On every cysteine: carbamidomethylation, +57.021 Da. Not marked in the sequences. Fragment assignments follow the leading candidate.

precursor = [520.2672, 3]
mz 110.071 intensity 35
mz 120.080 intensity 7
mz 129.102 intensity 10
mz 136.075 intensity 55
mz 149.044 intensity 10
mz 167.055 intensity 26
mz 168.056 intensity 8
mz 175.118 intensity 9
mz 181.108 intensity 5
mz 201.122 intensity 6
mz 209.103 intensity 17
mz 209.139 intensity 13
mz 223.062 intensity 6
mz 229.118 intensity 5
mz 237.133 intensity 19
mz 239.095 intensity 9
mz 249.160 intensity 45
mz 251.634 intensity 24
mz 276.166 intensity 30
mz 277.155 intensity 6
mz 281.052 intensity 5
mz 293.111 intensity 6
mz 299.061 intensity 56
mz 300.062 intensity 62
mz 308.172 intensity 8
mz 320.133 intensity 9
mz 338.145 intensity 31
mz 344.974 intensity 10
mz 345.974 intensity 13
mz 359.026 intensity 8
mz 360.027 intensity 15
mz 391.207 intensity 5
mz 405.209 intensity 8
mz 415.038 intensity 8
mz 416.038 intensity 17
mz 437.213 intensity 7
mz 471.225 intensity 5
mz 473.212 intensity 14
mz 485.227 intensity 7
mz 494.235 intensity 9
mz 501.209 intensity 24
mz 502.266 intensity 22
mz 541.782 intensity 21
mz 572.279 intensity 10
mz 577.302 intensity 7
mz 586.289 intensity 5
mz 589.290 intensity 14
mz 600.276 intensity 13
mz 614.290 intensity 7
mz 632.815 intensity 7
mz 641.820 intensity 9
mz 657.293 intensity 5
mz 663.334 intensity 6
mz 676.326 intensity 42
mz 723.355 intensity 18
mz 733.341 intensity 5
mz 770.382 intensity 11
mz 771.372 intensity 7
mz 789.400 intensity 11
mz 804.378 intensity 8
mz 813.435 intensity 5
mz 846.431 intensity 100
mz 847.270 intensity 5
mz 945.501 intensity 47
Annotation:
y8	846.431
imm Y	136.075
y9	945.501
a2	249.160
y6	676.326
imm H	110.071
int(EAH)	338.145
y2	276.166
y4++	251.634
int(YEAH)	501.209
y4	502.266
y10++	541.782
int(HV)	237.133
y13++	723.355
int(AH)	209.103
y5	589.290
int(HV-CO)	209.139
b7	770.382
y1	175.118
y12++	641.820
int(EAH-H2O)	320.133
int(AHV)	308.172
y3	405.209
y12-H2O++	632.815
y11++	577.302
int(EAHV)	437.213
b5	614.290
b2	277.155
int(YE)	293.111
int(IS)	201.122
int(AH-CO)	181.108
Possible identities:
#1 IYEAHVGISSPETR, 99%
Theoretical neutral mass: 1557.7787 Da; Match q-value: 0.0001; Protein match: 1,4-alpha-glucan-branching enzyme (ASPBRDRAFT_165825, A0A1L9UZT2); Precursor neutral mass: 1557.780 Da

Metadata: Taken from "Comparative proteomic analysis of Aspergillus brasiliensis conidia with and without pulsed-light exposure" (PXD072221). Species of origin: Aspergillus brasiliensis CBS 101740. Experimental condition: strain: CBS 101740; material: conidia; treatment: pulsed light; dose: 1.24 J/cm2. The enzyme used for digestion was trypsin. Note that the instrument was Q Exactive HF.